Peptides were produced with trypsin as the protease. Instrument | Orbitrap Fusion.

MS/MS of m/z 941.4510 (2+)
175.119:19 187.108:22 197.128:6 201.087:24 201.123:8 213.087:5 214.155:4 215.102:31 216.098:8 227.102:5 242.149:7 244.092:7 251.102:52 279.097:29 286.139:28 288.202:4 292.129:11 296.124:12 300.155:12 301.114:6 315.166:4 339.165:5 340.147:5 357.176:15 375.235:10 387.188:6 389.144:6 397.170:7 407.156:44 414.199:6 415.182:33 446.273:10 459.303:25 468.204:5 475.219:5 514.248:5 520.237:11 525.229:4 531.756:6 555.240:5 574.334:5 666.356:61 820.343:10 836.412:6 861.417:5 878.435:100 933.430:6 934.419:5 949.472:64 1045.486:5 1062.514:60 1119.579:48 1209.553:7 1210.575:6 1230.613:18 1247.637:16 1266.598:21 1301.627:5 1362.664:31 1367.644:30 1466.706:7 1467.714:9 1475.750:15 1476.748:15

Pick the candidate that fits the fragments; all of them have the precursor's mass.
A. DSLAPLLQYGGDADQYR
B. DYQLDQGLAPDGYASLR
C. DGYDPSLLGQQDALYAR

B: DYQLDQGLAPDGYASLR.

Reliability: secure, 99%
Assignments: y1 (175.119), y2 (288.202), y3 (375.235), y4 (446.273), y6 (666.356), y8 (878.435), y9 (949.472), y11 (1119.579), y12 (1247.637), y13 (1362.664), y14 (1475.750), b2 (279.097), b3 (407.156), b4 (520.237), b7 (820.343), b8 (933.430), y8-NH3 (861.417), y12-NH3 (1230.613), b3-H2O (389.144), a2 (251.102), int SL (201.123), int PD (213.087), int QL-CO (214.155), int DQ-CO (216.098), int QL (242.149), int DQ (244.092), int YQ (292.129), int DQG (301.114), int QLD (357.176), int LDQG (414.199), y14 iso1 (1476.748)